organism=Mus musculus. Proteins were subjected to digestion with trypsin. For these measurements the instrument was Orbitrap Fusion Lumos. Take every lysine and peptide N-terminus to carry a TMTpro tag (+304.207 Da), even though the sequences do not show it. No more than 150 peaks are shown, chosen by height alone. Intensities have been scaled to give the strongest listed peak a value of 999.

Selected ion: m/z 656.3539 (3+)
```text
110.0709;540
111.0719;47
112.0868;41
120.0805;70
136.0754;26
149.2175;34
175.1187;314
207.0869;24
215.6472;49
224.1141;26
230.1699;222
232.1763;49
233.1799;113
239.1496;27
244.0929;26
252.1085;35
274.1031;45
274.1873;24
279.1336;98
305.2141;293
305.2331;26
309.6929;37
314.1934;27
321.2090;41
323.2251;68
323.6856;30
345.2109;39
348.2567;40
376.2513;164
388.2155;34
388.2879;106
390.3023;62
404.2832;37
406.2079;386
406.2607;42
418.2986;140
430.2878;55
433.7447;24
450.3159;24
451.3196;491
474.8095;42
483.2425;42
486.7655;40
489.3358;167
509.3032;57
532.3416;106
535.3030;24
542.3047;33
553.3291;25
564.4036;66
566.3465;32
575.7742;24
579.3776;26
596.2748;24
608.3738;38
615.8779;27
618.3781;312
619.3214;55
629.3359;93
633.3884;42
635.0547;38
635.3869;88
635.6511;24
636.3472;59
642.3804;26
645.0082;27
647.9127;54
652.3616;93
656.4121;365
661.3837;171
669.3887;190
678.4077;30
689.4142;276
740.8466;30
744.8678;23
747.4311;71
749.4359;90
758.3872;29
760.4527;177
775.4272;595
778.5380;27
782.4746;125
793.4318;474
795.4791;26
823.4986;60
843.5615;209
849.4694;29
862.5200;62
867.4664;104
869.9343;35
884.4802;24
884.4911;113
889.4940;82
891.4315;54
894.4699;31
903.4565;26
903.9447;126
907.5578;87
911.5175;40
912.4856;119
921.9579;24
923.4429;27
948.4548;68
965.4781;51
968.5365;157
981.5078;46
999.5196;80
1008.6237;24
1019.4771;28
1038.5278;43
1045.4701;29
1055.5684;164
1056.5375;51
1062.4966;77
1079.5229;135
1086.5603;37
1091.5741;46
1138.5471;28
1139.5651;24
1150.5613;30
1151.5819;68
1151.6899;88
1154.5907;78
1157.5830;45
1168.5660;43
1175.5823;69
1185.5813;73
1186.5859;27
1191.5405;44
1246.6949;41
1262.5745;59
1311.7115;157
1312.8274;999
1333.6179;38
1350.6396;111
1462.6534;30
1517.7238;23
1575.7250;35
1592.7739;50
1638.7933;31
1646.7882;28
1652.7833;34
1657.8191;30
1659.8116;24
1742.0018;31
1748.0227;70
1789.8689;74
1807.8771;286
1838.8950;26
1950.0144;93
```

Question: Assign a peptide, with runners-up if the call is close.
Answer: LNENHSGELW[Dioxidation]K
Certainty: 90%

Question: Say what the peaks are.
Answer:
110.0709 → H immonium
274.1031 → SGE internal
305.2141 → intact tag
390.3023 → a1
418.2986 → b1
451.3196 → y1
532.3416 → b2
633.3884 → a3
652.3616 → y2-NH3
661.3837 → b3
669.3887 → y2
747.4311 → a4
775.4272 → b4
782.4746 → y3
884.4911 → a5
894.4699 → b5-H2O
911.5175 → y4
912.4856 → b5
968.5365 → y5
981.5078 → b6-H2O
999.5196 → b6
1038.5278 → b7-H2O
1055.5684 → y6
1056.5375 → b7
1157.5830 → a8
1185.5813 → b8
1186.5859 → b8 isotope